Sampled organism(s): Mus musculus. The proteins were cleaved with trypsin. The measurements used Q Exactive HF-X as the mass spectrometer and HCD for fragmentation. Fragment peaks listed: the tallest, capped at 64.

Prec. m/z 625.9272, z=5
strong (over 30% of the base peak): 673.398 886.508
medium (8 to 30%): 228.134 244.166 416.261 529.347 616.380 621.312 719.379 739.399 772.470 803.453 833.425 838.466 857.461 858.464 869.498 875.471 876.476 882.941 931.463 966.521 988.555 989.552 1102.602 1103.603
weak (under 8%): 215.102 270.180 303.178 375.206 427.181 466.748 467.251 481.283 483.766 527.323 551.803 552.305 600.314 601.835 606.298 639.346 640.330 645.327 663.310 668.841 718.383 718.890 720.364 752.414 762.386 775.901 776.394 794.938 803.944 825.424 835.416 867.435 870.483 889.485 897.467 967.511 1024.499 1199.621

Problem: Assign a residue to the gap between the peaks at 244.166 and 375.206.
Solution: The residue mass of methionine (M) is 131.040, which matches the gap of 131.040.

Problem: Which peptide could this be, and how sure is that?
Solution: VDIKAPDVQLNAPDVDVHGPEWNLKMPK
Est. probability: 99%
Close rivals: none

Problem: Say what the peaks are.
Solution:
| m/z | ion |
|---|---|
| 215.10 | b2 |
| 244.17 | y2 |
| 375.21 | y3 |
| 427.18 | internal PDVD |
| 483.77 | b9 2+ |
| 527.32 | b5 |
| 600.31 | y10 2+ |
| 616.38 | y5 |
| 621.31 | y16 3+ |
| 663.31 | internal PDVDVH |
| 668.84 | y11 2+ |
| 718.38 | y12 2+ |
| 718.89 | y12 2+ isotope |
| 739.40 | b7 |
| 775.90 | y13 2+ |
| 825.42 | y14 2+ |
| 838.47 | b8 |
| 882.94 | y15 2+ |
| 931.46 | y16 2+ |
| 966.52 | b9 |
| 1199.62 | y10 |
Looks chimeric with: GLVPHNGSLINVGSLLQR (3+, m/z 625.36): b3 270.18, y2 303.18, y3 416.26, y4 529.35, y6 673.40, b8 762.39, y7 772.47, b9 875.47, y8 886.51, b10 988.56, b11 1102.60